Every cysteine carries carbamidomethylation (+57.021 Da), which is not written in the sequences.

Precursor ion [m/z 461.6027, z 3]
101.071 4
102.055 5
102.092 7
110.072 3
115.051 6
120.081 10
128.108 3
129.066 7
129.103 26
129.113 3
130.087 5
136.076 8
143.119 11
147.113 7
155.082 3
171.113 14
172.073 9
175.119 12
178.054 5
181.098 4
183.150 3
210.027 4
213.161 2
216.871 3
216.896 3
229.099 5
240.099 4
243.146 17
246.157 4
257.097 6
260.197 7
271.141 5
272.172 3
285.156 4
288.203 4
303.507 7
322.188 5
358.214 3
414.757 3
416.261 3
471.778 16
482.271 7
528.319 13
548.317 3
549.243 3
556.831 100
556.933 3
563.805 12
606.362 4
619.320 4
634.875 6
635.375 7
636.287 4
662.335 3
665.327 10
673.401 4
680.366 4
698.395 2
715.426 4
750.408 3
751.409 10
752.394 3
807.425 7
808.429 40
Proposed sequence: GGGVGINLSSLRPR (confidence 99%)
PTMs: none
Chemical formula: C58H103N21O18
Calculated mass: 1381.7790 Da
Error: +5.3 ppm
Share of listed intensity explained: 43%
Bond coverage: 9 of 13
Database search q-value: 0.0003
Annotation:
ion	m/z
y10++	556.831
a4	243.146
y8++	471.778
y9++	528.319
y1	175.119
b3	172.073
y12++ iso1	635.375
y12++	634.875
b2	115.051
b4	271.141
y11++	606.362
internal GIN	285.156
y6	715.426
y2	272.172
y10-NH3++	548.317
y7++	414.757
y6++	358.214
imm(R)	129.113
y6-NH3	698.395

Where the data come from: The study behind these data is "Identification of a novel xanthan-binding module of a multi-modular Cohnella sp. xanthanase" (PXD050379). In terms of species, the sample is from Cohnella sp. Culture supernatants in LDS buffer, short NuPAGE run, in-gel trypsin digestion; nanoLC C18 110 min gradient on Q Exactive HF-X, positive DDA HCD; MaxQuant LFQ. Recorded for this sample: strain: 56 VKM B-36720; genome: JAZDQE000000000; material: culture supernatant (secretome); extract: in-gel tryptic digest. The proteins underwent trypsin digestion. The technique used to fragment the peptides was HCD.